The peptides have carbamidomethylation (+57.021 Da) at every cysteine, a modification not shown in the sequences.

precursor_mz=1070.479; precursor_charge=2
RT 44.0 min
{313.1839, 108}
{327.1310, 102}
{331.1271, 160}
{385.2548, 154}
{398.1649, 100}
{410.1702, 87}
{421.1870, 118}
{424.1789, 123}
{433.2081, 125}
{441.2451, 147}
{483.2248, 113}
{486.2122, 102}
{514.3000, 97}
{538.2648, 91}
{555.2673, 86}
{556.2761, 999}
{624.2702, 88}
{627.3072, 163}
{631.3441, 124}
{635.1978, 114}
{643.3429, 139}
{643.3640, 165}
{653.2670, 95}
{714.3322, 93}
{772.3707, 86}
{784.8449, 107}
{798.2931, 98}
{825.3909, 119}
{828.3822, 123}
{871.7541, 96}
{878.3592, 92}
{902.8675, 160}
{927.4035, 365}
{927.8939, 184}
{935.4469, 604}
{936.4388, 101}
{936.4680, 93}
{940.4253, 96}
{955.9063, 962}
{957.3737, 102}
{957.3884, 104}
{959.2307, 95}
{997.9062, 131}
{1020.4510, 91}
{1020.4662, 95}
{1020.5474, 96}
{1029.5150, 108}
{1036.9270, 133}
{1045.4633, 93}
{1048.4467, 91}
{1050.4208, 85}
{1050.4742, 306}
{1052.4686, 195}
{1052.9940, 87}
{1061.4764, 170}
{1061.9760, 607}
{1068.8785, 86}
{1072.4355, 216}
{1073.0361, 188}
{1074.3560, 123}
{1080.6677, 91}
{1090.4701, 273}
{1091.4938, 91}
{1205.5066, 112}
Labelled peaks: 385.2548 y3 +PLR, 514.3000 y4 +E, 643.3429 y5 +E, 772.3707 y6 +E, 935.4469 y7 +Y, 1050.4742 y8 +D, 927.4035 y16^2+, 955.9063 y17^2+ +G, 441.2451 b5, 556.2761 b6 +D, 627.3072 b7 +A, 714.3322 b8 +S, 828.3822 b9 +N, 1090.4701 b11 +FD, 1205.5066 b12 +D, 878.3592 b16^2+, 538.2648 b6-H2O, 1061.4764 p-H2O^2+, 1061.9760 p-NH3^2+, 327.1310 internal GPGD, 331.1271 internal GDAS
Best candidate: TKGPGDASNFDDYEEEPLR
Estimated probability: 0.99
Chemical formula: C91H134N24O36; Monoisotopic mass: 2138.9393 Da; Explained intensity: 54%; Bonds covered: 13 of 18; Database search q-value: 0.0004; Stretches of unproven order: T1-K2, P4-G5, F10-D11, P17-R19

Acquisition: organism=Adineta vaga. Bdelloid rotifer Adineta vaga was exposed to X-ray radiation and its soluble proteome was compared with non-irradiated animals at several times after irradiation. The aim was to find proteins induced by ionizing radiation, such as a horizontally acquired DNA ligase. Conditions of this sample: material: whole animal soluble protein extract. Protease: trypsin. Mass spectrometer: timsTOF Pro.